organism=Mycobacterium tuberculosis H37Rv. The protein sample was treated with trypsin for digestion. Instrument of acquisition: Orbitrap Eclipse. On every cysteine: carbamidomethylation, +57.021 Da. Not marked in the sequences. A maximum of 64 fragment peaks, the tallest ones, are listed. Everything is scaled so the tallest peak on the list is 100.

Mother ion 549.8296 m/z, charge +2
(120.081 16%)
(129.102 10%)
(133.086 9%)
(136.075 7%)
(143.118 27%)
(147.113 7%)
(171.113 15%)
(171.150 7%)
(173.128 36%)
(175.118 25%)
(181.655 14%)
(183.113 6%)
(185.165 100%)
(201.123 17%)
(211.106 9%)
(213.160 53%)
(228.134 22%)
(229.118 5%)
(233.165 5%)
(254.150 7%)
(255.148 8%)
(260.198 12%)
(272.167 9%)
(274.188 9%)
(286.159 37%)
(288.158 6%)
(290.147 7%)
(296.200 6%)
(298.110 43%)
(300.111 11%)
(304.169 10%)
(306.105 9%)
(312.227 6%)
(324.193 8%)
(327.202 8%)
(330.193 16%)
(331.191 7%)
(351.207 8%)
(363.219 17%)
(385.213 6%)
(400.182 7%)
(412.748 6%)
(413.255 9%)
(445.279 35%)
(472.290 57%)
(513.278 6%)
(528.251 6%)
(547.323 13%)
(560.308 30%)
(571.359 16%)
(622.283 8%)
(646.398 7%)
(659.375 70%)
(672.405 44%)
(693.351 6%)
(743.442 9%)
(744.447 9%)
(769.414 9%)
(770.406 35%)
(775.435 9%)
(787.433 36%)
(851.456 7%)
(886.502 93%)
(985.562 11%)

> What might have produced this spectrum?
IVVQVDGQLK (almost certain)

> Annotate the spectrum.
y1-H2O at 129.102 | y1 at 147.113 | a2 at 185.165 | b2 at 213.160 | VQ internal at 228.134 | y2 at 260.198 | b3 at 312.227 | VVQ internal at 327.202 | y6(2+) at 330.193 | y7-H2O(2+) at 385.213 | QVDG internal at 400.182 | y4 at 445.279 | y5 at 560.308 | y6 at 659.375 | y7-NH3 at 770.406 | y7 at 787.433 | y8 at 886.502 | y9 at 985.562

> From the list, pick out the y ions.
y1, y2, y4, y5, y6, y7, y8 and y9.

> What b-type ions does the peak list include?
b2 and b3.

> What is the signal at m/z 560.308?
Peak at m/z 560.308, assigned y5: the last 5 residues (DGQLK), charge 1+.

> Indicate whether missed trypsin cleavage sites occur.
Zero.